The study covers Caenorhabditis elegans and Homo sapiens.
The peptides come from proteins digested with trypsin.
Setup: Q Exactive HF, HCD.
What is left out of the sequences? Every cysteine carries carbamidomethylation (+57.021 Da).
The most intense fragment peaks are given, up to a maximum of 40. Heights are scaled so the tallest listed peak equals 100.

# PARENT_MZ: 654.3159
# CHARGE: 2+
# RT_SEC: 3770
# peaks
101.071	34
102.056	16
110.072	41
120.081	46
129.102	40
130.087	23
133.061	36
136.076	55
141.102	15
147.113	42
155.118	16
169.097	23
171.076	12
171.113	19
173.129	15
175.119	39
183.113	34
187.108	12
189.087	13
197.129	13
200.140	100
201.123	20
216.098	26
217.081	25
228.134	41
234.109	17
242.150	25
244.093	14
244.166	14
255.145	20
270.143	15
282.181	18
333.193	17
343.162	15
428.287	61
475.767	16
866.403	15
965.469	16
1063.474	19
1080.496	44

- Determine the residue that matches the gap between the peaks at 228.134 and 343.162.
  The step is 115.028; aspartate (D) has residue mass 115.027 and matches it.

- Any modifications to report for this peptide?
  No, nothing to report.

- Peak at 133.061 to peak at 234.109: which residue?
  Subtraction gives 101.048, which matches the residue mass of threonine (T) (101.048).

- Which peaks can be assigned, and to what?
  immonium E at 102.056, y1 at 133.061, immonium Y at 136.076, a2 at 200.140, y2-H2O at 216.098, y2-NH3 at 217.081, b2 at 228.134, y2 at 234.109, b3 at 343.162, y7 at 866.403, y8 at 965.469, y9-NH3 at 1063.474, y9 at 1080.496

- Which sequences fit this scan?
  #1 NLDVERPSYTN [very strong]

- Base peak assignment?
  It is a2 at m/z 200.140: the first 2 residues (NL), charge 1+, minus CO.